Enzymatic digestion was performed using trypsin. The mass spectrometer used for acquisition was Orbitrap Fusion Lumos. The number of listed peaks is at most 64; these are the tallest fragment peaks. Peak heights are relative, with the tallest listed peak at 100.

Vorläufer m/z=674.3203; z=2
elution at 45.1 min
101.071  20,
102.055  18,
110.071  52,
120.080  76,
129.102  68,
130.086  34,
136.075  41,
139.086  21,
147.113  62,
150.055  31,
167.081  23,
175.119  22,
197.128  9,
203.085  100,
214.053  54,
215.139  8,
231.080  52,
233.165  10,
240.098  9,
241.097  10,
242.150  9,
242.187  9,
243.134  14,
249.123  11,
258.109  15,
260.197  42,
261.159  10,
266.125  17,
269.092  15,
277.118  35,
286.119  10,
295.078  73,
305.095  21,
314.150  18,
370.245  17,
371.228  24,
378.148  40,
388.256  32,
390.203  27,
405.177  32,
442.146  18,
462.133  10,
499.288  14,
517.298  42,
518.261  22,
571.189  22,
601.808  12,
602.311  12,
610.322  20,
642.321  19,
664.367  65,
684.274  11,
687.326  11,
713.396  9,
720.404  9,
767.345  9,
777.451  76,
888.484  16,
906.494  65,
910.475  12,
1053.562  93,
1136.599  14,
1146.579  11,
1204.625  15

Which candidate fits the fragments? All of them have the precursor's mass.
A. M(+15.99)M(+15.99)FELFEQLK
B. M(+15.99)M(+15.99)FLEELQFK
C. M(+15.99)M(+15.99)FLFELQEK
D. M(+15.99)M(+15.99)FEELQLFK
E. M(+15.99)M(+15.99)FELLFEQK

Answer: A (M(+15.99)M(+15.99)FELFEQLK). b and y ions that find a matching peak: 12 for A, 7 for B, 6 for C, 7 for D and 9 for E.

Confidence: confident, 99%
Annotated peaks: immonium Q = 101.07, immonium E = 102.06, immonium F = 120.08, y1-18 = 129.10, y1-17 = 130.09, y1 = 147.11, internal-EL-28 = 215.14, b2-64 = 231.08, internal-LF-28 = 233.17, internal-EQ-18 = 240.10, internal-QL = 242.15, y2-18 = 242.19, internal-EL = 243.13, internal-FE-28 = 249.12, internal-EQ = 258.11, y2 = 260.20, internal-LF = 261.16, internal-FE = 277.12, b2 = 295.08, y3-18 = 370.25, y3-17 = 371.23, b3-64 = 378.15, y3 = 388.26, internal-FEL = 390.20, internal-FEQ = 405.18, b3 = 442.15, y4-18 = 499.29, y4 = 517.30, internal-LFEQ = 518.26, b4 = 571.19, prec-64^2 = 642.32, y5 = 664.37, b5 = 684.27, b6-64 = 767.35, y6 = 777.45, y7-18 = 888.48, y7 = 906.49, y8 = 1053.56, y9-64 = 1136.60